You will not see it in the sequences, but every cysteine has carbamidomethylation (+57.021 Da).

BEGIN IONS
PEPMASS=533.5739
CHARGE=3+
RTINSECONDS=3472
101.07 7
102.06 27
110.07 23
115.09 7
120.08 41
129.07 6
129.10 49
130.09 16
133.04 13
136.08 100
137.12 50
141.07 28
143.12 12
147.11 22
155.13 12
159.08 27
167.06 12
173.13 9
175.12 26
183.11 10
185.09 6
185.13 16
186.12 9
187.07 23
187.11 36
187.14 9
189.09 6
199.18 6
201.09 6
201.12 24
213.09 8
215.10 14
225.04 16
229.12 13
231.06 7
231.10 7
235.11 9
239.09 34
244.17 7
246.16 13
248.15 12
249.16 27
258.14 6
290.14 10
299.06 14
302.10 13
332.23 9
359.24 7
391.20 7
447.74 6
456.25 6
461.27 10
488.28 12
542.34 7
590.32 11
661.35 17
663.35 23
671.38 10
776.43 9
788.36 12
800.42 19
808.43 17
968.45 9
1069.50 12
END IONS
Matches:
1. [Acetyl]-DDKETCFAEEGKK | 0.98
Mods: acetylation on the N-terminus
Formula: C66H103N17O27S
Precursor error: +4.3 ppm
Matched intensity: 24%
Bond coverage: 9 of 12
From protein: Albumin (ALB, P02768)
Protein positions: 586-598
Taxon: Homo sapiens
Order not fixed by the main ion series: D1-K3, G11-K12
Ion assignments: immonium E = 102.06, immonium F = 120.08, y1-H2O = 129.10, y1-NH3 = 130.09, immonium C(cam) = 133.04, y1 = 147.11, b3²⁺ = 201.09, y3 = 332.23, y4 = 461.27, y5 = 590.32, y6 = 661.35, y7 = 808.43, y8 = 968.45, y9 = 1069.50

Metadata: The sample was prepared from Homo sapiens. Conditions of this sample: material: breast tumour tissue (FFPE) spiked with super-SILAC mix. Fragmentation type: HCD.